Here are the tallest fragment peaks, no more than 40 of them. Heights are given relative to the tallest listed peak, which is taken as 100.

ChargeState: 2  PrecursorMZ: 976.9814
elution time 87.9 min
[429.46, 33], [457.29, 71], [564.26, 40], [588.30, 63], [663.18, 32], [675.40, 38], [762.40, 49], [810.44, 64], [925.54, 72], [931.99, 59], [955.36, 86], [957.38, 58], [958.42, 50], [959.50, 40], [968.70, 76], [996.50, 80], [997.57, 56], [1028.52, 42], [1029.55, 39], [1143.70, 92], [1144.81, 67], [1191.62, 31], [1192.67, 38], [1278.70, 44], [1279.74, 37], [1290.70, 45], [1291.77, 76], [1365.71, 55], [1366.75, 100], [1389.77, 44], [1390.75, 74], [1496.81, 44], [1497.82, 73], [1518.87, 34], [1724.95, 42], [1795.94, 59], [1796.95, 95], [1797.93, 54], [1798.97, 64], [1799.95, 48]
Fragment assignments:
y4 564.26
y6 810.44
y7 957.38
y8 1028.52
y9 1191.62
y10 1278.70
y11 1365.71
y12 1496.81
b2 457.29
b3 588.30
b4 675.40
b5 762.40
b6 925.54
b7 996.50
b8 1143.70
b9 1290.70
b10 1389.77
a2 429.46
b7 13C 997.57
b8 13C 1144.81
y10 13C 1279.74
Best candidate: (tmt)-GK(ac)MSSYAFFVQTC(cam)R
Reliability: very high
Alternatives: nothing close
PTMs: a TMT 6/10/11-plex tag on the N-terminus, acetylation on K2 and carbamidomethylation on C13
Formula: C84[13C]4H134N21[15N]O24S2
Precursor mass error: -0.2 ppm
Intensity explained: 50%
Bonds covered: 9 of 13
Precursor neutral mass: 1951.948 Da
Residues the ladder does not order: G1-K2, Q11-R14

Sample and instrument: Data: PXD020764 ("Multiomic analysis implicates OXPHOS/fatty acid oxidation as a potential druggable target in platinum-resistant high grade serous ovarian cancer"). The sample derives from Homo sapiens. Experimental condition: material: cells; health: high grade serous ovarian cancer; extract: acetyl-lysine peptide enrichment (acetylome); multiplexed conditions: cell line pairs (platinum-sensitive and resistant), carboplatin 8 h, 24 h or vehicle, plus bridge channel. Digest: trypsin. The instrument was Orbitrap Fusion, and the fragmentation method was CID. The fragment scans are low resolution (about ±0.5 m/z).